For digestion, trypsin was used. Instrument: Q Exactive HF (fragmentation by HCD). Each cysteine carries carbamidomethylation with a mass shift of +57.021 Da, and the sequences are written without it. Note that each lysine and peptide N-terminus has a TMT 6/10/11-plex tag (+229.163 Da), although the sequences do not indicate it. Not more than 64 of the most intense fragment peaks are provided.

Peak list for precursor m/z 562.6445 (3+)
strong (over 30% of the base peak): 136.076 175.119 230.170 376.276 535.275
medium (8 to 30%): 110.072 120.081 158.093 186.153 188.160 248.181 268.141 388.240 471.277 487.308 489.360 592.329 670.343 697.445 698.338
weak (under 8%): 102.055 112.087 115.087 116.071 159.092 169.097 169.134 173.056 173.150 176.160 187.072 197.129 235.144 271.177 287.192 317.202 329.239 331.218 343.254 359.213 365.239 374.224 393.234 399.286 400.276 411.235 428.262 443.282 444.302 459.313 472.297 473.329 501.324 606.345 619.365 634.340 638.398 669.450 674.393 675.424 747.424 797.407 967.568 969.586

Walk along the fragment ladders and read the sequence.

Precursor (3+) at m/z 562.6445: neutral mass 1684.912 Da.

From the C-terminus, the y series, with water plus one proton (19.018) as its origin:
y1 376.276: +357.258 = K(+229.16)
y2 489.360: +113.084 = L/I
y? 675.424: +186.064 = a mass that would fit W, or A + D, or E + G
Taking the last y ion from MH+ leaves 1010.49 = an unassigned stretch

b series, read from the N-terminus, starting from a proton (1.007):
b1 317.202: +316.195 = S with the terminal +229.16
b2 388.240: +71.038 = A
b3 535.275: +147.035 = M(+15.99)
b4 698.338: +163.063 = Y
b5 797.407: +99.069 = V

Joining the ladders at b 797.407 and y 675.424: 214.10 = a mass that would fit D + V

Putting the steps together: SAM(ox)YV<gap 214.10><gap 186.064>LK. This is not a full sequence. L stands for leucine or isoleucine, which have the same mass.

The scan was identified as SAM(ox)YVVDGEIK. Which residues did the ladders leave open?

Gap 214.10 -> VD (214.095)
Gap 186.064 -> GE (186.064)
Calculated mass 1684.911 Da; observed 1684.912 Da.

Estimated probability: 0.99
Fragment annotation: 102.055 (Imm-E) | 136.076 (Imm-Y) | 230.170 (intact tag) | 317.202 (b(1)) | 376.276 (y(1)) | 388.240 (b(2)) | 471.277 (b(3)-CH4SO) | 489.360 (y(2)) | 535.275 (b(3)) | 634.340 (b(4)-CH4SO) | 670.343 (a(4)) | 675.424 (y(4)) | 698.338 (b(4)) | 797.407 (b(5))